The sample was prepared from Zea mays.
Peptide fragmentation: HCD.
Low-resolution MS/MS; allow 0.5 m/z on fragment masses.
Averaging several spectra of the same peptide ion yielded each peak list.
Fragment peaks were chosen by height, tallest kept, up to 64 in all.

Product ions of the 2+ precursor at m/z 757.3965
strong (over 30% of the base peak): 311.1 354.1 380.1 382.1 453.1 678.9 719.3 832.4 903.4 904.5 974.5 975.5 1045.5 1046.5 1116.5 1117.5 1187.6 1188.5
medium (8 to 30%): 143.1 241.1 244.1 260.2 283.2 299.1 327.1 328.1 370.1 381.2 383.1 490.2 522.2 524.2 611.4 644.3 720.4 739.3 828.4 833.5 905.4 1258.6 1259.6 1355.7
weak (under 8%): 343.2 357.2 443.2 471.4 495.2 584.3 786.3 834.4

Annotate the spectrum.
260.2 -> y2+, 490.2 -> y4+, 719.3 -> y6+, 832.4 -> y7+, 903.4 -> y8+, 974.5 -> y9+, 1045.5 -> y10+, 1116.5 -> y11+, 1187.6 -> y12+, 1258.6 -> y13+, 1355.7 -> y14+, 327.1 -> b4+, 611.4 -> b8+, 357.2 -> y3-H2O+, 443.2 -> y8-H2O++, 380.1 -> b5-H2O+, 522.2 -> b7-H2O+, 299.1 -> a4+, 370.1 -> a5+, 381.2 -> b5-H2O+ isotope, 720.4 -> y6+ isotope, 833.5 -> y7+ isotope, 904.5 -> y8+ isotope, 975.5 -> y9+ isotope, 1046.5 -> y10+ isotope, 1117.5 -> y11+ isotope, 1188.5 -> y12+ isotope, 1259.6 -> y13+ isotope

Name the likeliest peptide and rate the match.
SAPAAAAAALTQDDLK
Certainty: 0.99
Close rivals: none close